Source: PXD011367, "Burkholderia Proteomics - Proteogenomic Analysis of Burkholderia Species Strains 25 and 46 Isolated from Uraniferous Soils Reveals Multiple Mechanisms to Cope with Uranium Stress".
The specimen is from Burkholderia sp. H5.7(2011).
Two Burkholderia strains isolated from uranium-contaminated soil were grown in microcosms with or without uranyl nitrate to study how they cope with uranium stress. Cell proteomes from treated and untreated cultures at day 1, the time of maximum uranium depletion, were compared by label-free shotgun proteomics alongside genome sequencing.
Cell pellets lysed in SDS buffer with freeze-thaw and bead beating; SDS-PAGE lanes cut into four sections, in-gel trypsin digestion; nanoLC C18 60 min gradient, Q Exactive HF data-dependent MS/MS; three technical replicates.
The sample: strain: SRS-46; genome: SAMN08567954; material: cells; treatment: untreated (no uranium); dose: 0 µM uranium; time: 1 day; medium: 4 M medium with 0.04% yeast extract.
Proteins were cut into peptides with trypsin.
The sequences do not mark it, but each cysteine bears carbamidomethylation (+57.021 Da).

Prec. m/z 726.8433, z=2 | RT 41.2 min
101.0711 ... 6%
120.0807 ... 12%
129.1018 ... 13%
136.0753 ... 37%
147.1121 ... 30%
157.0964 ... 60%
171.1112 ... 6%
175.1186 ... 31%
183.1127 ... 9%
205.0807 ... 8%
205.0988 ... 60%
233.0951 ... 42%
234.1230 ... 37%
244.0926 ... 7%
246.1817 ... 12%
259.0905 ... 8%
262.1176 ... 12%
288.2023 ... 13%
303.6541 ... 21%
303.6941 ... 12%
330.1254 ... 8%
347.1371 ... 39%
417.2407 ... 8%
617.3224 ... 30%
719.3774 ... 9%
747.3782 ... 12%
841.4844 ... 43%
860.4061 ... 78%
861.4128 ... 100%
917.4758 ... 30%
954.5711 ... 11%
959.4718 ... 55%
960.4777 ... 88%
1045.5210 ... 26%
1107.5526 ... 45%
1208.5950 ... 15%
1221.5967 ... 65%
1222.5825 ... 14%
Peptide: TMNFVNEAEEIR (tentative); TMNFVNEAEELR (tentative)
Observed mass: 1451.672 Da
Assignments for the leading candidate:
| m/z | ion |
|---|---|
| 175.1186 | y_1 |
| 288.2023 | y_2 |
| 417.2407 | y_3 |
| 617.3224 | y_5 |
| 860.4061 | y_7 |
| 959.4718 | y_8 |
| 233.0951 | b_2 |
| 347.1371 | b_3 |
| 205.0988 | a_2 |
| 330.1254 | int(EAE) |
| 120.0807 | immonium F |